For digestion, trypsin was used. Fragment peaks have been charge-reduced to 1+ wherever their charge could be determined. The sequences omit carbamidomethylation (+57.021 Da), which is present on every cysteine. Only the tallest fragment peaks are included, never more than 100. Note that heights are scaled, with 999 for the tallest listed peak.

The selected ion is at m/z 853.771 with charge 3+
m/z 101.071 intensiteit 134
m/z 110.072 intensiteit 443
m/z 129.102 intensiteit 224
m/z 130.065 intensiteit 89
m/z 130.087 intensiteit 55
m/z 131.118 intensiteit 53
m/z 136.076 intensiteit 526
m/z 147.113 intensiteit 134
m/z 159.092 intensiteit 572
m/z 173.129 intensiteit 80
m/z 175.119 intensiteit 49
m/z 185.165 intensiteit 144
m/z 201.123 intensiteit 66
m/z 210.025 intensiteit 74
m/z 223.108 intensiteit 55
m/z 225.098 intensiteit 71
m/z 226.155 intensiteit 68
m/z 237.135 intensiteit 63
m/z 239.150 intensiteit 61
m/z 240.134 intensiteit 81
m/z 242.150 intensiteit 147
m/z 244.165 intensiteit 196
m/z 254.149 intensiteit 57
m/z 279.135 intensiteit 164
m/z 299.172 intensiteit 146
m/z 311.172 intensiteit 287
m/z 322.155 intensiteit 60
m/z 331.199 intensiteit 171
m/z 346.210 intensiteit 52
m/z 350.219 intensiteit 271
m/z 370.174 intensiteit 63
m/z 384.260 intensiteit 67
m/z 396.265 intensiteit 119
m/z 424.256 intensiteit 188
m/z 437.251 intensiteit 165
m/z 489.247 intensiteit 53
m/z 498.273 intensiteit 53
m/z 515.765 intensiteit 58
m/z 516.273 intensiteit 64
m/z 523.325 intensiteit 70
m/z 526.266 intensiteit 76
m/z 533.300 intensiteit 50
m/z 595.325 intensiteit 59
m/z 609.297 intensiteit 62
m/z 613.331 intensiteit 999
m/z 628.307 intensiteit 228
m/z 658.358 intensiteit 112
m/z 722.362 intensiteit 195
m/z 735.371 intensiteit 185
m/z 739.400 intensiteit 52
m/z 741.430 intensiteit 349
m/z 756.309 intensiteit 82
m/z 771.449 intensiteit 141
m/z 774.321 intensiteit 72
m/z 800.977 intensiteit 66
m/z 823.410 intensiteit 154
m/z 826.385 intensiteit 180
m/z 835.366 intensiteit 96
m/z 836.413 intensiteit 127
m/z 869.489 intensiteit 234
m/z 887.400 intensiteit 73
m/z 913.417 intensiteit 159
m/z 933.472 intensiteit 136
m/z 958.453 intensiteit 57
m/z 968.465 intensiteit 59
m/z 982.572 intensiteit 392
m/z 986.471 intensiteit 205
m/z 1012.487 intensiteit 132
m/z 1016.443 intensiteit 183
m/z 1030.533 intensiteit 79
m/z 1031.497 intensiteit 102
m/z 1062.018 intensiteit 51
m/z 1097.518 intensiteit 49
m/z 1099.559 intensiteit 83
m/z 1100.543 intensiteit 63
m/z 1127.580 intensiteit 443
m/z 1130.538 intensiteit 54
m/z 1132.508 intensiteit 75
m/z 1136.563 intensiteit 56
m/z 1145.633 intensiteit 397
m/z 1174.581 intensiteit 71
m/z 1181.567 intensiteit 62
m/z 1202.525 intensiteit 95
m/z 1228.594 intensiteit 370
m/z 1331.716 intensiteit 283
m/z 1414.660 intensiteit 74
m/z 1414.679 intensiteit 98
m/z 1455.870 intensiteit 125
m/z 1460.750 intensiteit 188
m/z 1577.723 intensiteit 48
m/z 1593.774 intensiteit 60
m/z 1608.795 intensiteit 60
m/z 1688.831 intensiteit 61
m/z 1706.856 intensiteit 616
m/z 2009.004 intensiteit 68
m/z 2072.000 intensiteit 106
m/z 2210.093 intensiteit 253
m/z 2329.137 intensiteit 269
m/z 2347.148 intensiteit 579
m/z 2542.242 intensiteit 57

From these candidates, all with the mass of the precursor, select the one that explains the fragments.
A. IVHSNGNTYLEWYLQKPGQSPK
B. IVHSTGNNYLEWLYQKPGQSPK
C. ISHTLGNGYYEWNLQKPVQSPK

Answer: A
b and y ions matched to peaks: 24 for A, 21 for B and 4 for C.

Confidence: 0.99
Annotated peaks: 147.113 = y1 | 244.165 = y2 | 331.199 = y3 | 516.273 = y5 | 613.331 = y6 | 741.430 = y7 | 869.489 = y8 | 982.572 = y9 | 1145.633 = y10 | 1331.716 = y11 | 1460.750 = y12 | 2009.004 = y17 | 1062.018 = y18 2+ | 2210.093 = y19 | 2347.148 = y20 | 350.219 = b3 | 437.251 = b4 | 722.362 = b7 | 823.410 = b8 | 986.471 = b9 | 1099.559 = b10 | 1228.594 = b11 | 1414.679 = b12 | 1577.723 = b13 | 129.102 = y1-H2O | 130.087 = y1-NH3 | 226.155 = y2-H2O | 498.273 = y5-H2O | 595.325 = y6-H2O | 2329.137 = y20-H2O | 968.465 = b9-H2O | 185.165 = a2 | 225.098 = internal HS | 237.135 = internal VH | 242.150 = internal LQ | 370.174 = internal PGQS | 101.071 = imm. Q | 110.072 = imm. H | 136.076 = imm. Y | 159.092 = imm. W